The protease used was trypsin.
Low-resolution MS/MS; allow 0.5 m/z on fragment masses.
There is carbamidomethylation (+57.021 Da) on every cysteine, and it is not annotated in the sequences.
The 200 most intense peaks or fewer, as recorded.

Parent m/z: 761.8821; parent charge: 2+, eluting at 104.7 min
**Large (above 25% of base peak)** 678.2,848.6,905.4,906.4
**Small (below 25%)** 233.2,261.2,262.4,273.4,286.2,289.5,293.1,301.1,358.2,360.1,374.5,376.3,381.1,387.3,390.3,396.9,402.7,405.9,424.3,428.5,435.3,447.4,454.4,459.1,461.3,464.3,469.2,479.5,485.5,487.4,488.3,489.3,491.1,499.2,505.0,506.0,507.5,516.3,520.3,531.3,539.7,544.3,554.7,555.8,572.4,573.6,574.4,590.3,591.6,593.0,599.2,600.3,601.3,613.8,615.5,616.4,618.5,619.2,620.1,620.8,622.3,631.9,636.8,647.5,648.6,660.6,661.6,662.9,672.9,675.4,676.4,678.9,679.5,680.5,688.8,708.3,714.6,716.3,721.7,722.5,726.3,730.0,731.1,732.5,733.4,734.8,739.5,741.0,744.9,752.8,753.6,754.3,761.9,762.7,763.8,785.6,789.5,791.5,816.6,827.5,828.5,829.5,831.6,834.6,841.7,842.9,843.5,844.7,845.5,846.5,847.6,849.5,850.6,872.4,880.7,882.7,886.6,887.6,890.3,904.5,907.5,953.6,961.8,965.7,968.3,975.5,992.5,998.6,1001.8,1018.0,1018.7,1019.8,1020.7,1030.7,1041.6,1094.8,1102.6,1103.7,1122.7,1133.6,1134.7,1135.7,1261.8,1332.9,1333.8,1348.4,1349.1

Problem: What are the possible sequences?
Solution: FLEDIGGIM[Oxidation]ENIR 0.99

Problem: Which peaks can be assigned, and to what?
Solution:
m/z 531.3: y4
m/z 678.2: y5 +M[Oxidation]
m/z 791.5: y6 +I
m/z 848.6: y7 +G
m/z 905.4: y8 +G
m/z 1018.7: y9 +I
m/z 1133.6: y10 +D
m/z 390.3: b3 +FLE
m/z 618.5: b5 +DI
m/z 675.4: b6 +G
m/z 845.5: b8 +GI
m/z 992.5: b9 +M[Oxidation]
m/z 679.5: y12-H2O^2
m/z 487.4: b4-H2O
m/z 600.3: b5-H2O
m/z 827.5: b8-H2O
m/z 233.2: a2
m/z 590.3: a5
m/z 752.8: precursor-H2O^2
m/z 676.4: b6 isotope
m/z 828.5: b8-H2O isotope
m/z 846.5: b8 isotope
m/z 849.5: y7 isotope
m/z 906.4: y8 isotope
m/z 1019.8: y9 isotope
m/z 1134.7: y10 isotope

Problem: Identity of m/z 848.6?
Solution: m/z 848.6 corresponds to y7, i.e. the last 7 residues (GIMENIR), charge 1+.

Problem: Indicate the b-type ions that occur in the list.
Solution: b3, b5, b6, b8 and b9.

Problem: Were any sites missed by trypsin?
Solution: No missed sites.

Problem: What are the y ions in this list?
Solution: y4, y5, y6, y7, y8, y9 and y10.